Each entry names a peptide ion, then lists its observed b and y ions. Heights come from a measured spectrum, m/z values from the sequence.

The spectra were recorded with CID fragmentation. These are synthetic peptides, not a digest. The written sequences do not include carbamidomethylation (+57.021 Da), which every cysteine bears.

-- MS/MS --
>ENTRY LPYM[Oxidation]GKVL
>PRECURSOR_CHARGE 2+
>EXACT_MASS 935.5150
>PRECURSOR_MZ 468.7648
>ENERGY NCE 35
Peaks
mz 211.144 intensity 5.0 = b2
mz 231.170 intensity 6.0 = y2
mz 353.683 intensity 3.0 = b6²⁺
mz 359.265 intensity 1.0 = y3
mz 363.696 intensity 11.0 = y6²⁺
mz 374.207 intensity 3.0 = b3
mz 403.217 intensity 36.0 = b7²⁺
mz 412.223 intensity 100.0 = y7²⁺
mz 416.287 intensity 7.0 = y4
mz 521.243 intensity 4.0 = b4
mz 563.322 intensity 5.0 = y5
mz 578.264 intensity 2.0 = b5
mz 706.359 intensity 16.0 = b6
mz 726.385 intensity 17.0 = y6
mz 805.428 intensity 10.0 = b7
mz 823.438 intensity 11.0 = y7

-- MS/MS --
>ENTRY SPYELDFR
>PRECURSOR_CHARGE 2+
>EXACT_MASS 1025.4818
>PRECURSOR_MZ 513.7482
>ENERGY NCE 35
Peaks
mz 175.119 intensity 2.0 = y1
mz 185.092 intensity 6.0 = b2
mz 322.187 intensity 100.0 = y2
mz 348.155 intensity 8.0 = b3
mz 421.706 intensity 26.0 = y6²⁺
mz 437.214 intensity 14.0 = y3
mz 470.232 intensity 37.0 = y7²⁺
mz 477.198 intensity 15.0 = b4
mz 550.298 intensity 36.0 = y4
mz 590.282 intensity 6.0 = b5
mz 679.341 intensity 26.0 = y5
mz 705.309 intensity 53.0 = b6
mz 842.404 intensity 26.0 = y6

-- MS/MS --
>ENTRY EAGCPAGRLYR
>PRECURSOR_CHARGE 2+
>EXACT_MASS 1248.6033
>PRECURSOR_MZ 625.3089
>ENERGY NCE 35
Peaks
mz 201.087 intensity 1.0 = b2
mz 258.108 intensity 1.0 = b3
mz 338.182 intensity 2.0 = y2
mz 400.179 intensity 5.0 = b8²⁺
mz 416.743 intensity 10.0 = y7²⁺
mz 418.139 intensity 2.0 = b4
mz 451.266 intensity 6.0 = y3
mz 496.758 intensity 5.0 = y8²⁺
mz 515.192 intensity 1.0 = b5
mz 525.269 intensity 10.0 = y9²⁺
mz 560.788 intensity 100.0 = y10²⁺
mz 586.229 intensity 2.0 = b6
mz 607.367 intensity 16.0 = y4
mz 664.389 intensity 2.0 = y5
mz 799.352 intensity 4.0 = b8
mz 832.479 intensity 6.0 = y7
mz 912.436 intensity 2.0 = b9
mz 1075.499 intensity 18.0 = b10

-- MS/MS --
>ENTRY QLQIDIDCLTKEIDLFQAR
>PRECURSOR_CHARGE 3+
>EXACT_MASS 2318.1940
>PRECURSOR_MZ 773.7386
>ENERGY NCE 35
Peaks
mz 242.150 intensity 3.0 = b2
mz 246.156 intensity 2.0 = y2
mz 370.208 intensity 4.0 = b3
mz 374.215 intensity 8.0 = y3
mz 375.201 intensity 2.0 = y6²⁺
mz 483.293 intensity 2.0 = b4
mz 521.283 intensity 31.0 = y4
mz 560.311 intensity 3.0 = y9²⁺
mz 598.320 intensity 1.0 = b5
mz 610.835 intensity 2.0 = y10²⁺
mz 634.367 intensity 34.0 = y5
mz 664.848 intensity 1.0 = b11²⁺
mz 667.377 intensity 4.0 = y11²⁺
mz 711.404 intensity 5.0 = b6
mz 729.369 intensity 9.0 = b12²⁺
mz 747.393 intensity 27.0 = y12²⁺
mz 749.394 intensity 63.0 = y6
mz 804.906 intensity 16.0 = y13²⁺
mz 826.430 intensity 2.0 = b7
mz 843.424 intensity 8.0 = b14²⁺
mz 861.448 intensity 48.0 = y14²⁺
mz 862.478 intensity 38.0 = y7
mz 899.966 intensity 3.0 = b15²⁺
mz 918.962 intensity 100.0 = y15²⁺
mz 973.501 intensity 5.0 = b16²⁺
mz 975.504 intensity 74.0 = y16²⁺
mz 991.521 intensity 22.0 = y8
mz 1037.530 intensity 2.0 = b17²⁺
mz 1039.533 intensity 91.0 = y17²⁺
mz 1073.048 intensity 3.0 = b18²⁺
mz 1096.075 intensity 3.0 = y18²⁺
mz 1119.616 intensity 3.0 = y9
mz 1200.593 intensity 2.0 = b10
mz 1220.663 intensity 2.0 = y10

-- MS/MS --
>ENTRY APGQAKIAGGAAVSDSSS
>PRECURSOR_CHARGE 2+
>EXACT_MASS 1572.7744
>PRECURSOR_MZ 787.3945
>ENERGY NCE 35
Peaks
mz 280.114 intensity 1.0 = y3
mz 354.177 intensity 8.0 = b4
mz 395.141 intensity 2.0 = y4
mz 397.730 intensity 2.0 = b9²⁺
mz 425.214 intensity 6.0 = b5
mz 426.240 intensity 2.0 = b10²⁺
mz 461.759 intensity 2.0 = b11²⁺
mz 482.173 intensity 21.0 = y5
mz 497.277 intensity 12.0 = b12²⁺
mz 546.812 intensity 13.0 = b13²⁺
mz 553.309 intensity 10.0 = b6
mz 581.241 intensity 17.0 = y6
mz 590.328 intensity 8.0 = b14²⁺
mz 610.810 intensity 1.0 = y14²⁺
mz 647.841 intensity 61.0 = b15²⁺
mz 652.278 intensity 12.0 = y7
mz 666.393 intensity 20.0 = b7
mz 674.839 intensity 4.0 = y15²⁺
mz 691.357 intensity 17.0 = b16²⁺
mz 703.350 intensity 8.0 = y16²⁺
mz 723.316 intensity 4.0 = y8
mz 734.873 intensity 20.0 = b17²⁺
mz 737.430 intensity 42.0 = b8
mz 751.876 intensity 12.0 = y17²⁺
mz 794.452 intensity 5.0 = b9
mz 837.358 intensity 20.0 = y10
mz 851.473 intensity 10.0 = b10
mz 908.396 intensity 17.0 = y11
mz 922.510 intensity 35.0 = b11
mz 993.548 intensity 37.0 = b12
mz 1021.480 intensity 9.0 = y12
mz 1092.616 intensity 100.0 = b13
mz 1149.575 intensity 9.0 = y13
mz 1179.648 intensity 11.0 = b14
mz 1220.612 intensity 8.0 = y14
mz 1294.675 intensity 5.0 = b15
mz 1405.692 intensity 4.0 = y16

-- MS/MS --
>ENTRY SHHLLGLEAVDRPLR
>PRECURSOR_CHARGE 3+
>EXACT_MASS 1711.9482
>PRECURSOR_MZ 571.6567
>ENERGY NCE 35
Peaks
mz 225.098 intensity 11.0 = b2
mz 271.182 intensity 4.0 = y4²⁺
mz 362.157 intensity 2.0 = b3
mz 413.748 intensity 4.0 = y7²⁺
mz 475.241 intensity 2.0 = b4
mz 534.812 intensity 1.0 = y9²⁺
mz 541.357 intensity 4.0 = y4
mz 563.322 intensity 7.0 = y10²⁺
mz 588.325 intensity 2.0 = b5
mz 619.864 intensity 17.0 = y11²⁺
mz 676.406 intensity 16.0 = y12²⁺
mz 744.936 intensity 100.0 = y13²⁺